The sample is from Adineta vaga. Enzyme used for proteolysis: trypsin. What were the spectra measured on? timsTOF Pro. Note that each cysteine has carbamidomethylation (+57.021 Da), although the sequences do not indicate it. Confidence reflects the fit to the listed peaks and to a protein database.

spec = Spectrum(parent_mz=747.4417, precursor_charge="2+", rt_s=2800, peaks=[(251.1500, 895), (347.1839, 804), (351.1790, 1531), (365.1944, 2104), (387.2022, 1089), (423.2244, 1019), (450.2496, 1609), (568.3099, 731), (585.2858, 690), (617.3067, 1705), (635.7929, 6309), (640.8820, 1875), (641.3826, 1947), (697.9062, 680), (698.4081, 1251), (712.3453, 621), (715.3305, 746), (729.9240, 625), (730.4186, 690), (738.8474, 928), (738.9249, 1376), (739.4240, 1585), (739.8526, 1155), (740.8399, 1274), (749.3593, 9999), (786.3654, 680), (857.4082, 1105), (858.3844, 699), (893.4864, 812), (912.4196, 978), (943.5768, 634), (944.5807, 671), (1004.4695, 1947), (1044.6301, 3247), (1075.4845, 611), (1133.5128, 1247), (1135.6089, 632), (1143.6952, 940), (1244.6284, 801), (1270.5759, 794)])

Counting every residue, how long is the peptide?
Number of residues: 13.

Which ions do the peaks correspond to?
{"943.58": "y8", "1044.63": "y9", "1143.70": "y10", "640.88": "y11^2", "697.91": "y12^2", "351.18": "b3", "450.25": "b4", "893.49": "b8", "1135.61": "b10", "568.31": "b10^2", "738.92": "p-NH3^2", "641.38": "y11^2 iso1", "739.42": "p-NH3^2 iso1", "944.58": "y8 iso1"}

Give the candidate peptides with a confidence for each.
VNHVTTQLIEVIK
ID confidence: secure, 99%

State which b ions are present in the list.
b3, b4, b8 and b10.

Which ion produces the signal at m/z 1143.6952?
The peak at m/z 1143.6952 belongs to y10, i.e. the last 10 residues (VTTQLIEVIK), charge 1+.